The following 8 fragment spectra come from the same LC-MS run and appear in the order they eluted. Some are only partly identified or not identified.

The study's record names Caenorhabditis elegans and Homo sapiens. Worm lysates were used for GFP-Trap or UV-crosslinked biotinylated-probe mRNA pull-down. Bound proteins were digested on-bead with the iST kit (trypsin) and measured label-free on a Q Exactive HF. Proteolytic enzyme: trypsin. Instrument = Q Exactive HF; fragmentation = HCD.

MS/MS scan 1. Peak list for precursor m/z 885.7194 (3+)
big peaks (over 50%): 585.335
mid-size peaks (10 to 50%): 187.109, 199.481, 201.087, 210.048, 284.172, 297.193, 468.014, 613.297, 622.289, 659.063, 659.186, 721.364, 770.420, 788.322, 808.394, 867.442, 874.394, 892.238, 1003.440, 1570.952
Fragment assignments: 284.172: y2 +HK; 613.297: y5 +NSQ; 874.394: y8 +SSS; 1003.440: y9 +E; 201.087: b2 +AE; 622.289: b6; 721.364: b7 +V; 808.394: b8 +S; 187.109: internal VS
Proposed sequence: AELNGHVSPSNSDDNNESSSNSQHK with an M+1 precursor, probability 0.90

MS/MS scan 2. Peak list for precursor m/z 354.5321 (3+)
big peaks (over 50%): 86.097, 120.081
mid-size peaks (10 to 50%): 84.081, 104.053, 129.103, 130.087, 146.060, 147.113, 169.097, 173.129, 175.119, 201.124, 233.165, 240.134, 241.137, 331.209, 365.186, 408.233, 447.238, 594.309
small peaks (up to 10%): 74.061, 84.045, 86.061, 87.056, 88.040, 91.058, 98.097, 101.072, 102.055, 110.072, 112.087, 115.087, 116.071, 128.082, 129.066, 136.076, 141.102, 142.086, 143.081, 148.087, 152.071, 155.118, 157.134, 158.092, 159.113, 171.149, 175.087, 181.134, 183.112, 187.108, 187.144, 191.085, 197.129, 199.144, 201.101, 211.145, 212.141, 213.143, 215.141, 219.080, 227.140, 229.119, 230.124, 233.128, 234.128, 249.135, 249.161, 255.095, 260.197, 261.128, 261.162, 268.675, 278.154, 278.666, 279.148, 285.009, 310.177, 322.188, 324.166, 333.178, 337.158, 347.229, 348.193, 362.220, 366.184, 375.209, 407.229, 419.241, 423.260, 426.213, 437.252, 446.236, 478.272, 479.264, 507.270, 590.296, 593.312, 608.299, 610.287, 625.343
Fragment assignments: 147.113: y1 +K; 74.061: y1 2+; 278.154: y2 +M; 365.186: y3 +S; 478.272: y4 +L; 625.343: y5 +F; 324.166: b2 +K[Carboxymethyl]H; 437.252: b3 +I; 129.103: y1-H2O; 130.087: y1-NH3; 261.128: y2-NH3; 419.241: b3-H2O; 159.113: a1; 348.193: internal FLS; 84.081: immonium K-NH3; 86.097: immonium L/I; 104.053: immonium M; 110.072: immonium H; 120.081: immonium F
Proposed sequence: K[Carboxymethyl]HIFLSMK, probability 0.75

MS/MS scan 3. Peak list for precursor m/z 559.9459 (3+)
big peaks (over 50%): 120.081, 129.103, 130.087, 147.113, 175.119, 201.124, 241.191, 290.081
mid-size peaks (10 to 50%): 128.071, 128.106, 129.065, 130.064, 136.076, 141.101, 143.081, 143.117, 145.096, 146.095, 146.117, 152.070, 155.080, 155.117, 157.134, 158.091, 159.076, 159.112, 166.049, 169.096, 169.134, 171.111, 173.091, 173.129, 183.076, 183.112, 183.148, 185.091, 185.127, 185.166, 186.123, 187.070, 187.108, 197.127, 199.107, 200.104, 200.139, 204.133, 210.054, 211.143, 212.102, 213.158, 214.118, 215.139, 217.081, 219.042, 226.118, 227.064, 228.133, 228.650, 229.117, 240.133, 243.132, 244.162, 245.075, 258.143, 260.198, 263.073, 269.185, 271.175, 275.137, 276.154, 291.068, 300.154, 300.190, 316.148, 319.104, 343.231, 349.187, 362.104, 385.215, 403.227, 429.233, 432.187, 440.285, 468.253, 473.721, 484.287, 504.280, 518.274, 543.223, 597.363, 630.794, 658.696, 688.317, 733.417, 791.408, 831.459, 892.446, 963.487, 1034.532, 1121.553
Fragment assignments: 147.113: y1 +K; 276.154: y2 +E; 518.274: y4 +LE; 791.408: y6 +SK[Carboxymethyl]; 892.446: y7 +T; 963.487: y8 +A; 1034.532: y9 +A; 1121.553: y10 +S; 200.104: b2 +AQ; 129.103: y1-H2O; 130.087: y1-NH3; 258.143: y2-H2O; 183.076: b2-NH3
Proposed sequence: AQEDLSAATSK[Carboxymethyl]LEEK, probability 0.75

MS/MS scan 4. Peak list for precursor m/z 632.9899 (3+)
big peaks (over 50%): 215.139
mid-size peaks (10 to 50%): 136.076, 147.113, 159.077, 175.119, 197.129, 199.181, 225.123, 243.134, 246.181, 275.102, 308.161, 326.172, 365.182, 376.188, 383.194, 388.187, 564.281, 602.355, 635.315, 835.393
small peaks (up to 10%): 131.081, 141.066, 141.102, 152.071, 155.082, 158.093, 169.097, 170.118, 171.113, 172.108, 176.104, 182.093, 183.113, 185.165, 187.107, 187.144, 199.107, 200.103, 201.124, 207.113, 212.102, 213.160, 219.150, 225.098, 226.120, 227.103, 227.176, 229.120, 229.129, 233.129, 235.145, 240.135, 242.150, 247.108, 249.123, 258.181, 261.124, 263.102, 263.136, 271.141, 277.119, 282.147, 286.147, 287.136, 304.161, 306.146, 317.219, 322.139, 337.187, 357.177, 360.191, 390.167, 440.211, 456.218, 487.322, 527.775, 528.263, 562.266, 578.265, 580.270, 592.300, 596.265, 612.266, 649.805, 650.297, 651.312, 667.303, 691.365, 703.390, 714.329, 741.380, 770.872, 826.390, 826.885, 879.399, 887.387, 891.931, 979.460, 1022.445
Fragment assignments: 175.119: y1 +R; 527.775: y8 2+; 592.300: y9 2+ +E; 649.805: y10 2+ +D; 714.329: y11 2+ +E; 770.872: y12 2+ +I; 835.393: y13 2+ +E; 891.931: y14 2+ +I; 227.176: b2 +II; 158.093: y1-NH3; 826.390: y13-H2O 2+; 826.885: y13-NH3 2+; 199.181: a2
Proposed sequence: IIEIEDELEHERQSR with an M+1 precursor, probability 0.99

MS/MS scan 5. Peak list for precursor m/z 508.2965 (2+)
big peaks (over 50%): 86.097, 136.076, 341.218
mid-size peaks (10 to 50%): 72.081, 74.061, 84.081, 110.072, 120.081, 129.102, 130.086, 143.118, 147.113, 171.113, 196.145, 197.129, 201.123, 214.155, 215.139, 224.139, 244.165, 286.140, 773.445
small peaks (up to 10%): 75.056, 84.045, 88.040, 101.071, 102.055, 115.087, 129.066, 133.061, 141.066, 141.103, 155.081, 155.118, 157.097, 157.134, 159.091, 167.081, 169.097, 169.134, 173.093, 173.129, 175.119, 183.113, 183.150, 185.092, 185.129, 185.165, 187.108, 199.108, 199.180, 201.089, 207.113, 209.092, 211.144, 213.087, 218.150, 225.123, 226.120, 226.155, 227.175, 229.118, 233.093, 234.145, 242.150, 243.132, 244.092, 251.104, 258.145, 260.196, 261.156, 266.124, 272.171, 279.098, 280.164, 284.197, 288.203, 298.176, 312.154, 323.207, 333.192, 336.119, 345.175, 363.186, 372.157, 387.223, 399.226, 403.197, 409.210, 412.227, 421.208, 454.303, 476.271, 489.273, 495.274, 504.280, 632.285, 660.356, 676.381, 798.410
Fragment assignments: 147.113: y1 +K; 244.165: y2 +P; 341.218: y3 +P; 454.303: y4 +L; 284.197: y5 2+ +I; 279.098: b2 +YD; 336.119: b3 +G; 129.102: y1-H2O; 130.086: y1-NH3; 226.155: y2-H2O; 323.207: y3-H2O; 251.104: a2; 286.140: internal DGI; 399.226: internal DGII; 84.081: immonium K-NH3; 86.097: immonium L/I; 88.040: immonium D; 136.076: immonium Y
Proposed sequence: YDGIILPPK, probability 0.90

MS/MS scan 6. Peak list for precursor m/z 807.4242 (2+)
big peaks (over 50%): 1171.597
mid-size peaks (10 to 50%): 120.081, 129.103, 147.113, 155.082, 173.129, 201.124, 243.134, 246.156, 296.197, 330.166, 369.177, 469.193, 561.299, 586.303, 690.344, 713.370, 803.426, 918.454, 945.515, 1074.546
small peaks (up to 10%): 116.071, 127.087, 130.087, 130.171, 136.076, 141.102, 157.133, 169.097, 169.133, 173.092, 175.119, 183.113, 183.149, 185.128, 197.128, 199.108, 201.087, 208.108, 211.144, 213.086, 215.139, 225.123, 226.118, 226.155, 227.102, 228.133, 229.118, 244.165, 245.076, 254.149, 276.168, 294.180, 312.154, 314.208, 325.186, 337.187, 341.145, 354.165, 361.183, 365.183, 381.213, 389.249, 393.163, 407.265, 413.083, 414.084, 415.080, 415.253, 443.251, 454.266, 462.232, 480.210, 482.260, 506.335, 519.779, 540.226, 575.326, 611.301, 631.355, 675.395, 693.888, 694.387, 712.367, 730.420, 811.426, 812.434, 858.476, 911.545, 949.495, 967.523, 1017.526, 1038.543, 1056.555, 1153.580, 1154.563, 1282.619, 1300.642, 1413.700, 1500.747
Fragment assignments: 361.183: y3 +RAD; 462.232: y4 +T; 561.299: y5 +V; 690.344: y6 +E; 803.426: y7 +I; 918.454: y8 +D; 1017.526: y9 +V; 1074.546: y10 +G; 1171.597: y11 +P; 586.303: y11 2+; 1300.642: y12 +E; 1500.747: y14 +SI; 201.124: b2 +IS; 314.208: b3 +I; 443.251: b4 +E; 811.426: b8; 1153.580: y11-H2O; 1154.563: y11-NH3; 1282.619: y12-H2O; 183.113: b2-H2O; 296.197: b3-H2O; 173.129: a2; 415.253: a4; 127.087: internal PG-CO; 155.082: internal PG; 199.108: internal EP-CO; 215.139: internal IE-CO; 225.123: internal IE-H2O; 227.102: internal EP; 229.118: internal DI; 243.134: internal IE; 254.149: internal PGV; 312.154: internal SIE-H2O; 330.166: internal SIE; 369.177: internal PGVD; 482.260: internal PGVDI; 611.301: internal PGVDIE
Proposed sequence: ISIEPGVDIEVTRAD, probability 0.99

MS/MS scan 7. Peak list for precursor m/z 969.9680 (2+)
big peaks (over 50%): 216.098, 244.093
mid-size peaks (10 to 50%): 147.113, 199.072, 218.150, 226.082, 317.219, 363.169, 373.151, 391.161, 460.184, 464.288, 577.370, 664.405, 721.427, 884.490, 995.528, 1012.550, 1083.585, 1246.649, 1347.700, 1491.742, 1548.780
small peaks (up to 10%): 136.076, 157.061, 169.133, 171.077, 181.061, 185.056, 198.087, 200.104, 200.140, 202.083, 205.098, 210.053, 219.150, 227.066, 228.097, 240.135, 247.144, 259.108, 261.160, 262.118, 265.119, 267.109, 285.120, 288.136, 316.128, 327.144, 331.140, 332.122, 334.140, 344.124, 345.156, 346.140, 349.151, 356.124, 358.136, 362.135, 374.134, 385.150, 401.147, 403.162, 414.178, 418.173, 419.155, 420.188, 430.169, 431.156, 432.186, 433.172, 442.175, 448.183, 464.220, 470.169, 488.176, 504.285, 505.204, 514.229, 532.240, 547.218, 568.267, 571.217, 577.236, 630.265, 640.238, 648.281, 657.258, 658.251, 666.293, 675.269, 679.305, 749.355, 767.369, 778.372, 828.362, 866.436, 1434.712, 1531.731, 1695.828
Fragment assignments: -
Proposed sequence: unidentified

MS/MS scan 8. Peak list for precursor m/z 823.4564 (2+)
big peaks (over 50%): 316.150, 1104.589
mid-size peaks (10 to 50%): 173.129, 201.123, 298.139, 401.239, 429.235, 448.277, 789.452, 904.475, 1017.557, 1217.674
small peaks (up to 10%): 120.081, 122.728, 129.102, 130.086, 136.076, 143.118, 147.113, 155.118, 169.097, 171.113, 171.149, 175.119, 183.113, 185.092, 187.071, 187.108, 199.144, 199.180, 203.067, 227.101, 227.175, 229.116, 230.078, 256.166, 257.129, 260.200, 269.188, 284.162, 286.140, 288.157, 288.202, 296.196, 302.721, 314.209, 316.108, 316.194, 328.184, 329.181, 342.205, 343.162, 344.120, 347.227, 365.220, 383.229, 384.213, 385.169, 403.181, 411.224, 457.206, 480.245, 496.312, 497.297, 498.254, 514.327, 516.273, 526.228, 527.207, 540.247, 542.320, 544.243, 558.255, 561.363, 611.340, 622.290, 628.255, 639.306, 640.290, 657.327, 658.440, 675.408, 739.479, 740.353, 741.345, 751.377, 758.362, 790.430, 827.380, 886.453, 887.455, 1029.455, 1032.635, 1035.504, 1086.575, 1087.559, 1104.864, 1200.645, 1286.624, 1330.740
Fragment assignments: 147.113: y1 +K; 260.200: y2 +I; 347.227: y3 +S; 448.277: y4 +T; 561.363: y5 +L; 675.408: y6 +N; 790.430: y7 +N[Deamidated]; 904.475: y8 +N; 1017.557: y9 +I; 1104.589: y10 +S; 1217.674: y11 +I; 201.123: b2 +IS; 316.150: b3 +D; 429.235: b4 +L; 542.320: b5 +I; 129.102: y1-H2O; 130.086: y1-NH3; 887.455: y8-NH3; 1086.575: y10-H2O; 1087.559: y10-NH3; 1200.645: y11-NH3; 183.113: b2-H2O; 298.139: b3-H2O; 411.224: b4-H2O; 611.340: b6-H2O; 173.129: a2; 288.157: a3; 401.239: a4; 514.327: a5; 199.180: internal LI-CO; 203.067: internal SD; 227.175: internal LI; 230.078: internal NN[Deamidated]; 296.196: internal LIS-H2O; 314.209: internal LIS; 329.181: internal NLT; 342.205: internal DLI; 343.162: internal INN[Deamidated]; 344.120: internal NN[Deamidated]N; 457.206: internal INN[Deamidated]N
Proposed sequence: ISDLISINN[Deamidated]NLTSIK, probability 0.60; else ISDLISIN[Deamidated]NNLTSIK, probability 0.35
Localization is not certain.